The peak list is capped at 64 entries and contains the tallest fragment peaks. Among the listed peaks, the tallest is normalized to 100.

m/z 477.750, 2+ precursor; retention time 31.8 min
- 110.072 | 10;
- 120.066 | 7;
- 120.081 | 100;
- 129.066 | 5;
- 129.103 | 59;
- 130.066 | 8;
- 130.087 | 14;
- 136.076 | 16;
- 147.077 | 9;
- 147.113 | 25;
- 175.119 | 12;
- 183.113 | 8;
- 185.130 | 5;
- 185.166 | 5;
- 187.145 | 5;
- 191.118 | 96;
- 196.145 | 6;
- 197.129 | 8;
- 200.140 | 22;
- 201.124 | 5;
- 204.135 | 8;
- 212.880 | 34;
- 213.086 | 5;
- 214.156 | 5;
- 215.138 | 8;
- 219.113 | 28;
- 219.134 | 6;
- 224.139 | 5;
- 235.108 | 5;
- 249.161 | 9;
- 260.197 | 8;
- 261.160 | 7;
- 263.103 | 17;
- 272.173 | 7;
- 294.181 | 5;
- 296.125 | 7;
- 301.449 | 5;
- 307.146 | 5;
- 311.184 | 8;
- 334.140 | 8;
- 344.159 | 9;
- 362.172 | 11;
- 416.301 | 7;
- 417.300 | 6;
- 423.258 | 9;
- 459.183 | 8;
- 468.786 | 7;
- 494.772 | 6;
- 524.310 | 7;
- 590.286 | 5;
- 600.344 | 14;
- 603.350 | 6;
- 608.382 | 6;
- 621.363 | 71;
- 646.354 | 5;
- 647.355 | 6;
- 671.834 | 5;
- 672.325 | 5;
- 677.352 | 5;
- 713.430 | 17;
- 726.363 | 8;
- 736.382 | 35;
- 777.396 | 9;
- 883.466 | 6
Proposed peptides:
1. AFDPTYIK (almost certain)
Molecular formula: C46H67N9O13; Calculated mass: 953.4858 Da; Matched intensity: 61%; Bonds covered: 7 of 7; Protein's organism: Danio rerio; Observed mass: 953.485 Da; Order not fixed by the main ion series: none
Fragment matches:
- 110.072 | 10 [?];
- 120.066 | 7 [?];
- 120.081 | 100 [F immonium];
- 129.066 | 5 [?];
- 129.103 | 59 [y1-H2O];
- 130.066 | 8 [?];
- 130.087 | 14 [y1-NH3];
- 136.076 | 16 [Y immonium];
- 147.077 | 9 [?];
- 147.113 | 25 [y1];
- 175.119 | 12 [?];
- 183.113 | 8 [?];
- 185.130 | 5 [?];
- 185.166 | 5 [?];
- 187.145 | 5 [?];
- 191.118 | 96 [a2];
- 196.145 | 6 [?];
- 197.129 | 8 [?];
- 200.140 | 22 [?];
- 201.124 | 5 [?];
- 204.135 | 8 [?];
- 212.880 | 34 [?];
- 213.086 | 5 [internal DP];
- 214.156 | 5 [?];
- 215.138 | 8 [?];
- 219.113 | 28 [b2];
- 219.134 | 6 [?];
- 224.139 | 5 [?];
- 235.108 | 5 [internal FD-CO];
- 249.161 | 9 [?];
- 260.197 | 8 [y2];
- 261.160 | 7 [?];
- 263.103 | 17 [internal FD];
- 272.173 | 7 [?];
- 294.181 | 5 [?];
- 296.125 | 7 [?];
- 301.449 | 5 [?];
- 307.146 | 5 [?];
- 311.184 | 8 [y5^2];
- 334.140 | 8 [b3];
- 344.159 | 9 [internal PTY-H2O];
- 362.172 | 11 [internal PTY];
- 416.301 | 7 [?];
- 417.300 | 6 [?];
- 423.258 | 9 [y3];
- 459.183 | 8 [?];
- 468.786 | 7 [?];
- 494.772 | 6 [?];
- 524.310 | 7 [y4];
- 590.286 | 5 [?];
- 600.344 | 14 [?];
- 603.350 | 6 [y5-H2O];
- 608.382 | 6 [?];
- 621.363 | 71 [y5];
- 646.354 | 5 [?];
- 647.355 | 6 [?];
- 671.834 | 5 [?];
- 672.325 | 5 [?];
- 677.352 | 5 [?];
- 713.430 | 17 [?];
- 726.363 | 8 [?];
- 736.382 | 35 [y6];
- 777.396 | 9 [?];
- 883.466 | 6 [y7]

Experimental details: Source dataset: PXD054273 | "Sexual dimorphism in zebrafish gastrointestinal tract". Sample organism: Danio rerio. Sample details: material: gastrointestinal tract. Digestion protease: trypsin. The fragmentation method was HCD, and the measurements were made on Q Exactive HF.